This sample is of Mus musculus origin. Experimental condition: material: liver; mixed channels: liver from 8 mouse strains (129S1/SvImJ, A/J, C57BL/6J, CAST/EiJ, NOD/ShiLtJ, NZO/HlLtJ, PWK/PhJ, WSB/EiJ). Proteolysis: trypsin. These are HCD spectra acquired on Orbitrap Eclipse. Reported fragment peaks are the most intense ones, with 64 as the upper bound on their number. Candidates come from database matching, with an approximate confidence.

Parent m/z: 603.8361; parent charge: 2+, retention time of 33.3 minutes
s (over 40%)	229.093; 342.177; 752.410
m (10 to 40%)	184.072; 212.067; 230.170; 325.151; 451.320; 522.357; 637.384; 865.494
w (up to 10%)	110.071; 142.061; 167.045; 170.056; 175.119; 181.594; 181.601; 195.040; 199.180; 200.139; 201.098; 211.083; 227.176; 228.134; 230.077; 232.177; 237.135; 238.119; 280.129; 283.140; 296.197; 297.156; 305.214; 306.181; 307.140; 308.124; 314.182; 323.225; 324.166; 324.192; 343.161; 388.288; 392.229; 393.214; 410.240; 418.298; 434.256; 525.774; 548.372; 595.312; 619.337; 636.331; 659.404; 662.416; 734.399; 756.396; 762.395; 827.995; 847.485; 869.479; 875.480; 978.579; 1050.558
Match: NNLIDDAK(tmtpro)
Confidence: 0.99
Elemental formula: C45[13C]7H88N12[15N]2O18
Monoisotopic mass: 1205.6577 Da
Share of listed intensity explained: 73%
Species: Mus musculus
Identified fragments:
199.180: internal LI-CO
200.139: internal NL-CO
201.098: a2
211.083: b2-H2O
212.067: b2-NH3
227.176: internal LI
228.134: internal NL
229.093: b2
305.214: cleaved tag
314.182: a3
324.166: b3-H2O
325.151: b3-NH3
342.177: b3
451.320: y1
522.357: y2
637.384: y3
734.399: y4-H2O
752.410: y4
847.485: y5-H2O
865.494: y5
978.579: y6